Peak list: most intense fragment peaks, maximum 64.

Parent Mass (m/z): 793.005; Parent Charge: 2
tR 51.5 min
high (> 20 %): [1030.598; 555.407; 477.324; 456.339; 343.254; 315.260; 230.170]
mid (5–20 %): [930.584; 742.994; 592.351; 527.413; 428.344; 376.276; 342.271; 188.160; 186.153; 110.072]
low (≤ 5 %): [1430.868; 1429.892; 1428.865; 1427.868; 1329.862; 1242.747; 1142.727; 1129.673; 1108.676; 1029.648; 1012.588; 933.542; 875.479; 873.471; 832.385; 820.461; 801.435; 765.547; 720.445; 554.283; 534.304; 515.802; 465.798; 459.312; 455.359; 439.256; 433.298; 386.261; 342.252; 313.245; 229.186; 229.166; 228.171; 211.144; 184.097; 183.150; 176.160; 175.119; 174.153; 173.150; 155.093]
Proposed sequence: [TMT6plex]-IIVPLK[Succinyl]DTK[TMT6plex] (prob. 90%)
Modified residues: a TMT 6/10/11-plex tag on the N-terminus, succinylation on K6 and a TMT 6/10/11-plex tag on K9; Source protein: Titin (Ttn, A2ASS6); Protein's organism: Mus musculus; Stretches of unproven order: none
Identified fragments:
| m/z | ion |
|---|---|
| 376.276 | y1 |
| 477.324 | y2 |
| 592.351 | y3 |
| 820.461 | y4 |
| 933.542 | y5 |
| 1030.598 | y6 |
| 515.802 | y6++ |
| 1129.673 | y7 |
| 1242.747 | y8 |
| 343.254 | b1 |
| 456.339 | b2 |
| 555.407 | b3 |
| 765.547 | b5 |
| 1108.676 | b7 |
| 459.312 | y2-H2O |
| 1012.588 | y6-H2O |
| 315.260 | a1 |
| 428.344 | a2 |
| 527.413 | a3 |
| 183.150 | int. PL-CO |
| 211.144 | int. PL |
| 439.256 | int. PLK[Succinyl] |
| 554.283 | int. PLK[Succinyl]D |
| 230.170 | tag ion |

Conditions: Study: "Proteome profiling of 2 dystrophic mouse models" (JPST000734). Derived from Mus musculus. The sample: strain: C57BL/6 background; material: tibialis anterior muscle; health: mixed: healthy and Duchenne muscular dystrophy models; time: 80 weeks of age; multiplexed genotypes: wild type, mdx, mdx52 (3 mice each); fraction: IEF fraction 47. The proteins underwent trypsin digestion. How were the spectra acquired? On Q Exactive, using HCD.